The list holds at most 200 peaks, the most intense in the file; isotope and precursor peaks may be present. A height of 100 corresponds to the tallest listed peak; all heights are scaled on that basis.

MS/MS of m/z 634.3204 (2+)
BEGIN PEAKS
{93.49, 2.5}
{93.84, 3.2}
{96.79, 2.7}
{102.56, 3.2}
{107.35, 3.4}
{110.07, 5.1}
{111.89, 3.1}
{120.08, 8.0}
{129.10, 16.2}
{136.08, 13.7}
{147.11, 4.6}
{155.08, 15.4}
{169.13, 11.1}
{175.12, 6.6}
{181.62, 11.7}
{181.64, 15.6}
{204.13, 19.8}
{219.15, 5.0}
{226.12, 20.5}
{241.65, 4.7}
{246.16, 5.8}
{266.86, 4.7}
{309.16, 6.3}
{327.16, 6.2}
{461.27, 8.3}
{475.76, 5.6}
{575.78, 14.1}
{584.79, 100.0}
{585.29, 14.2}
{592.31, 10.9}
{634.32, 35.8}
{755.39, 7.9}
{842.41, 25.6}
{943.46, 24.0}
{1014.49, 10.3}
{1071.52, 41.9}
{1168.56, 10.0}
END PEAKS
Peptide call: VPGATSYMGSIGK
Certainty: 0.99
Lower-ranked matches: nothing close
Modified residues: none
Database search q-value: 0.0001
Observed mass: 1266.626 Da
Termini: one end was not made by the enzyme
Residues whose order the peaks leave open: S6-Y7, G9-I11
Fragment assignments: y1-H2O = 129.10 | Y immonium = 136.08 | y1 = 147.11 | PG internal = 155.08 | a2 = 169.13 | y2 = 204.13 | PGA internal = 226.12 | PGAT internal = 327.16 | y5 = 461.27 | y12-H2O^2 = 575.78 | y12^2 = 584.79 | y12^2 M+1 = 585.29 | y6 = 592.31 | parent^2 = 634.32 | y8 = 842.41 | y9 = 943.46 | y10 = 1014.49 | y11 = 1071.52 | y12 = 1168.56

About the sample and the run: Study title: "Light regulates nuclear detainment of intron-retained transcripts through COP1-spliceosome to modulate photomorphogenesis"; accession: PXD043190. Source species: Arabidopsis thaliana. Sample details: genotype: DCS3 overexpression (HA tag); treatment: immunoprecipitation bait DCS3 (HA tag). Proteins were proteolysed with trypsin. Spectra from Orbitrap Fusion, fragmentation method HCD.